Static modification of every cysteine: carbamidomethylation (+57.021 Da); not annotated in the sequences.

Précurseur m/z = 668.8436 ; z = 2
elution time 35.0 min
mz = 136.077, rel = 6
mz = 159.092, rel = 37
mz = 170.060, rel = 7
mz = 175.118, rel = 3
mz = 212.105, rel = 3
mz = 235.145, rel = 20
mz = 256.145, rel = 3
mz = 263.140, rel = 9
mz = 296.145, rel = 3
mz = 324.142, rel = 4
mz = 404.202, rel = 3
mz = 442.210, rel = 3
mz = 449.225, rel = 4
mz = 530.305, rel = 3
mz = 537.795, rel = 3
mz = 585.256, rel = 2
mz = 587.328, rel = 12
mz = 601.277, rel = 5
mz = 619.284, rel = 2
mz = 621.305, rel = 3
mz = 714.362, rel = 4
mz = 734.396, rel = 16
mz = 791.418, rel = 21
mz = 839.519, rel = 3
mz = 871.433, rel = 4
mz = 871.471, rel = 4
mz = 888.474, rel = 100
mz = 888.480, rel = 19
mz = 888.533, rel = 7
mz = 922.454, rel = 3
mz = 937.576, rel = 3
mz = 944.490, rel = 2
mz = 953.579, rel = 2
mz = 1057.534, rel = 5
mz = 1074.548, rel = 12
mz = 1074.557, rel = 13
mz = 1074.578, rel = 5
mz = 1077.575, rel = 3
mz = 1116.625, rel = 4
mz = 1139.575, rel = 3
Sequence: YVWPGFGQNIR
Certainty: secure, 99%
Runners-up: none close
Mods: none | Chemical formula: C64H89N17O15 | Monoisotopic mass: 1335.6724 Da | Error: +0.2 ppm | Share of listed intensity explained: 70% | Backbone bonds with an ion: 7 of 10 | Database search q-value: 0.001 | Neutral mass: 1335.673 Da | Residues the ladder does not order: Y1-V2, Q8-I10
Identified fragments:
* 888.474 = y8
* 159.092 = immonium W
* 791.418 = y7
* 235.145 = a2
* 734.396 = y6
* 1074.548 = y9
* 587.328 = y5
* 263.140 = b2
* 136.077 = immonium Y
* 601.277 = internal-PGFGQN
* 1057.534 = y9-NH3
* 449.225 = b3
* 871.433 = y8-NH3
* 175.118 = y1
* 530.305 = y4

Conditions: Species of origin: Schistosoma haematobium. Sample details: run type: fraction series; strain: Egyptian strain; extract: OFFGEL fraction, trypsin digest; fraction: 23. Protease for the digest: trypsin. The mass spectrometer was TripleTOF 5600.